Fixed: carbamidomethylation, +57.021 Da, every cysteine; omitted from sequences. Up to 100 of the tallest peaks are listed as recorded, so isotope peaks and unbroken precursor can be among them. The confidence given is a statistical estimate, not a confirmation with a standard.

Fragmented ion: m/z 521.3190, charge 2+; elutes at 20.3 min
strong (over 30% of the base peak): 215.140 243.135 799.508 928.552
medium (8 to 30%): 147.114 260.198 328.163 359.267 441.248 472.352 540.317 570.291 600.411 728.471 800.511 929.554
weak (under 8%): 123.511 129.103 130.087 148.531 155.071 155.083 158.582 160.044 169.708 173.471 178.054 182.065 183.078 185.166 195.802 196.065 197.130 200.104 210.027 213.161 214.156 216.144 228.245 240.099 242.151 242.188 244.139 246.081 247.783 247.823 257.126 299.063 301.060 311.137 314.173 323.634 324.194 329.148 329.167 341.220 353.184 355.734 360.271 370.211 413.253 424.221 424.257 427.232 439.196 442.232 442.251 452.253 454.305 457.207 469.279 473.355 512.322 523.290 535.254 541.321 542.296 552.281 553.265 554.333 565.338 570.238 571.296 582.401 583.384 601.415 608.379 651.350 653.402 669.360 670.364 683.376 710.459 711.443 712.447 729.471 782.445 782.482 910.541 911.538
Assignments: 147.114 [y1], 260.198 [y2], 359.267 [y3], 472.352 [y4], 600.411 [y5], 728.471 [y6], 799.508 [y7], 928.552 [y8], 243.135 [b2], 314.173 [b3], 442.232 [b4], 570.291 [b5], 683.376 [b6], 782.445 [b7], 129.103 [y1-H2O], 130.087 [y1-NH3], 242.188 [y2-H2O], 583.384 [y5-NH3], 711.443 [y6-NH3], 782.482 [y7-NH3], 910.541 [y8-H2O], 424.221 [b4-H2O], 552.281 [b5-H2O], 553.265 [b5-NH3], 215.140 [a2], 542.296 [a5], 512.322 [prec-H2O^2+], 185.166 [IV-CO internal], 200.104 [AQ internal], 213.161 [IV internal], 214.156 [QI-CO internal], 242.151 [QI internal], 257.126 [QQ internal], 311.137 [EAQ-H2O internal], 328.163 [AQQ internal], 329.148 [EAQ internal], 341.220 [QIV internal], 370.211 [QQI internal], 441.248 [AQQI internal], 454.305 [QIVL internal], 457.207 [EAQQ internal], 469.279 [QQIV internal], 216.144 [a2 M+1], 244.139 [b2 M+1], 329.167 [AQQ internal M+1], 360.271 [y3 M+1], 442.251 [AQQI internal M+1], 473.355 [y4 M+1], 571.296 [b5 M+1], 601.415 [y5 M+1], 712.447 [y6-NH3 M+1], 729.471 [y6 M+1], 800.511 [y7 M+1], 911.538 [y8-H2O M+1], 929.554 [y8 M+1]
Top candidate: IEAQQIVLK
Estimated probability: 99%
PTMs: none | Elemental formula: C47H84N12O14 | Error: +0.4 ppm | Matched intensity: 84% | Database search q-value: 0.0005 | Species: Kuenenia stuttgartiensis | Precursor neutral mass: 1040.623 Da | Order not shown by the fragments: none

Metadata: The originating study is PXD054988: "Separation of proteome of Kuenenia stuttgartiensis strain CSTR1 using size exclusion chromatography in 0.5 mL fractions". Biological source: Candidatus Kuenenia stuttgartensis. Digest: trypsin. MS2 spectra: HCD, acquired on Orbitrap Fusion.